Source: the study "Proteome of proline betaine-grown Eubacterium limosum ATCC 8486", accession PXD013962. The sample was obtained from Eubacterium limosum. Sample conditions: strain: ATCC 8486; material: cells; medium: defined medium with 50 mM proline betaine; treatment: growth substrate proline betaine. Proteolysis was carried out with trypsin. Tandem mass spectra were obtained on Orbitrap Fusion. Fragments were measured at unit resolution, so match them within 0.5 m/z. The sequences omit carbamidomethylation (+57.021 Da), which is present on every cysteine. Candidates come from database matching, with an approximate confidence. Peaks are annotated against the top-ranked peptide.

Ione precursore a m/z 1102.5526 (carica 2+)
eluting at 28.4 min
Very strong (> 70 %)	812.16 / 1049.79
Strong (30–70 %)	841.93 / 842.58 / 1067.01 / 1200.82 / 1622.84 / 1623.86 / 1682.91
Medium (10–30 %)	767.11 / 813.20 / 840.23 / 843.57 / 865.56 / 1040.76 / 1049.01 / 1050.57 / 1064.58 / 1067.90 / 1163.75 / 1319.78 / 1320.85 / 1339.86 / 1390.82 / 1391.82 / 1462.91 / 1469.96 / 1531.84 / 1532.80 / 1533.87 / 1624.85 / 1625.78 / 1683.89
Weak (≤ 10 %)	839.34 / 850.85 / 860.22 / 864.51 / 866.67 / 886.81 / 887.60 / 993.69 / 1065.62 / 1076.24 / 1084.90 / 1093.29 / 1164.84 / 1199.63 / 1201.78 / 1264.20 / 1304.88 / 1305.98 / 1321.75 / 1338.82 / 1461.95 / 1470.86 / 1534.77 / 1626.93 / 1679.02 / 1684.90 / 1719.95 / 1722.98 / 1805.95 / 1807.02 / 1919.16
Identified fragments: 767.11: y15^2, 860.22: y17^2, 864.51: y7, 993.69: y8, 1064.58: y9, 1065.62: y9 iso1, 1163.75: y10, 1164.84: y10 iso1, 1319.78: y12, 1320.85: y12 iso1, 1390.82: y13, 1391.82: y13 iso1, 1461.95: y14, 1532.80: y15, 1533.87: y15 iso1, 1722.98: b18, 1805.95: y18, 1807.02: y18 iso1, 1919.16: y19
Best candidate: GVQ[+0.9840]ISGEAAAGVVAERPEMFGK, probability 0.25; or GVQISGEAAAGVVAERPEMFGK with an M+1 precursor, probability 0.05